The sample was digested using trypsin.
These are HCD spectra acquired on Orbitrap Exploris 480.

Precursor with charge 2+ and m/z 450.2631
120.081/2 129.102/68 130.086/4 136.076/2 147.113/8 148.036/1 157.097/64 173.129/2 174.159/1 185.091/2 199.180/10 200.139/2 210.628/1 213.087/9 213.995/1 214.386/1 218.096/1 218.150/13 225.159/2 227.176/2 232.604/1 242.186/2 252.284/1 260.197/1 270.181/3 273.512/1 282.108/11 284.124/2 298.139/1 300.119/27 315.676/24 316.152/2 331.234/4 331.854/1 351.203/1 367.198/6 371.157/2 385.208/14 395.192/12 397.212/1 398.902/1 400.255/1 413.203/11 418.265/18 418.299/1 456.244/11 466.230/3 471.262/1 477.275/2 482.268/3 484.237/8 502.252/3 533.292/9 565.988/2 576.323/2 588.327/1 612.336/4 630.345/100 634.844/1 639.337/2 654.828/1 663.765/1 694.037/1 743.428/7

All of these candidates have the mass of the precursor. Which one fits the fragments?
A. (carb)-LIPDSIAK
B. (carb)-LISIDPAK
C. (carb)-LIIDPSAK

A fits best. Count the b and y ions that match: 10 for A, 7 for B and 7 for C.

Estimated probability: 0.90
Peak labels: 147.113 y1, 218.150 y2, 331.234 y3, 418.265 y4, 533.292 y5, 630.345 y6, 315.676 y6++, 743.428 y7, 157.097 b1, 270.181 b2, 130.086 y1-NH3, 200.139 y2-H2O, 400.255 y4-H2O, 612.336 y6-H2O, 129.102 a1, 242.186 a2, 185.091 int. PD-CO, 213.087 int. PD, 282.108 int. PDS-H2O, 298.139 int. DSI-H2O, 300.119 int. PDS, 316.152 int. DSI, 413.203 int. IPDS, 484.237 int. PDSIA